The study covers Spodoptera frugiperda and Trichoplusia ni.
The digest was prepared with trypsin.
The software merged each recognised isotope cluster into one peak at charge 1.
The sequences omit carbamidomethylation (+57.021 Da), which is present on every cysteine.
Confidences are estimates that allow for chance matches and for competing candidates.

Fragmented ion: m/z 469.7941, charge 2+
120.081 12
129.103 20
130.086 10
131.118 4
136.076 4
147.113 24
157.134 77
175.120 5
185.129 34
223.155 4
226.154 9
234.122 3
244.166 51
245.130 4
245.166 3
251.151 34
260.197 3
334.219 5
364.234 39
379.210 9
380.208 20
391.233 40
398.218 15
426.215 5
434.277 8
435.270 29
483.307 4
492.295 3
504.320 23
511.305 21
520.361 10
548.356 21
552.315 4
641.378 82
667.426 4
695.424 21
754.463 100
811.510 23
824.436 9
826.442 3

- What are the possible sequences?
  1. AILHIFPK (99%)

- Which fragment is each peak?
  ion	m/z
F immonium	120.08
y1-H2O+	129.10
y1-NH3+	130.09
y1+	147.11
a2+	157.13
b2+	185.13
int. LH-CO	223.16
y2-H2O+	226.15
y2+	244.17
int. FP	245.13
int. LH	251.15
int. ILH	364.23
y3+	391.23
int. HIF	398.22
y7++	434.28
b4+	435.27
y4+	504.32
int. LHIF	511.31
a5+	520.36
b5+	548.36
y5+	641.38
a6+	667.43
b6+	695.42
y6+	754.46

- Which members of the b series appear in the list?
  b2, b4, b5 and b6.

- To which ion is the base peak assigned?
  m/z 754.463 is due to y6+, that is, the last 6 residues (LHIFPK), charge 1+.

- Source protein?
  leucine--tRNA ligase (LOC113496341, A0A7E5VSN7, Trichoplusia ni), residues 849 to 856.

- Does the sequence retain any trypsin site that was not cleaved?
  The peptide contains none.